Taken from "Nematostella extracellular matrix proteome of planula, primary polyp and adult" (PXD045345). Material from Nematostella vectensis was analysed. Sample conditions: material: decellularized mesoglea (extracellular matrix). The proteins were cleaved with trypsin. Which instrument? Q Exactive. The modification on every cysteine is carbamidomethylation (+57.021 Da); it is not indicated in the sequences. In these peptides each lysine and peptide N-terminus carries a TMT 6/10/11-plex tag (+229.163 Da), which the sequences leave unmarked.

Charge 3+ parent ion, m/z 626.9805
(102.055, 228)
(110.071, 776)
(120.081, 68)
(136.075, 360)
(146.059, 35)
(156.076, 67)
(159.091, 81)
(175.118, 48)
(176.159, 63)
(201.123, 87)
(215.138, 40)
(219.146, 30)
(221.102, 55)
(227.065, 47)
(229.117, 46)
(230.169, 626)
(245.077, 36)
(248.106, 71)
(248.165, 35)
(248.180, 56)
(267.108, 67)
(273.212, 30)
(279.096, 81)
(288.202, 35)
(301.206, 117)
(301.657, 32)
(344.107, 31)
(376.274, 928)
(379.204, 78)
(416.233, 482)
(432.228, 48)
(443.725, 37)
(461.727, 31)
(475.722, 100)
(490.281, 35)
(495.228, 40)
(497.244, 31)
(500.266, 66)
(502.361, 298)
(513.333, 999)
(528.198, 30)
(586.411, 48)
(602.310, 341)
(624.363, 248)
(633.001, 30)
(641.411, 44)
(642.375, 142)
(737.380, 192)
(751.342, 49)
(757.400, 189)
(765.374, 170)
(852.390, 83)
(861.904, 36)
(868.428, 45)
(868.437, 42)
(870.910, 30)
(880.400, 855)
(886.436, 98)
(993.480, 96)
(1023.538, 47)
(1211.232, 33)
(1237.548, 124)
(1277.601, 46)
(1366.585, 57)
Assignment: ADWYDLEDEHK (99%)
Mods: only the fixed ones
Molecular formula: C79[13C]8H125N17[15N]2O27
Precursor mass error: -0.2 ppm
Matched intensity: 81%
Bond coverage: 10 of 10
Protein: C2 domain-containing protein (NEMVEDRAFT_v1g136167, A7SX19)
Taxon: Nematostella vectensis
Neutral mass: 1877.920 Da
Stretches of unproven order: none
Fragment assignments:
immonium E: 102.055
immonium H: 110.071
immonium Y: 136.075
immonium W: 159.091
int DL-CO: 201.123
int ED-H2O: 227.065
int DL: 229.117
cleaved tag: 230.169
int ED: 245.077
int EH: 267.108
a1: 273.212
int YD: 279.096
b1: 301.206
y1: 376.274
y4^2: 379.204
b2: 416.233
y5^2: 443.725
y6^2: 500.266
y2: 513.333
b3: 602.310
y3-H2O: 624.363
y3: 642.375
a4: 737.380
y4: 757.400
b4: 765.374
y5-H2O: 868.437
b5: 880.400
y5: 886.436
b6: 993.480
b8: 1237.548
b9: 1366.585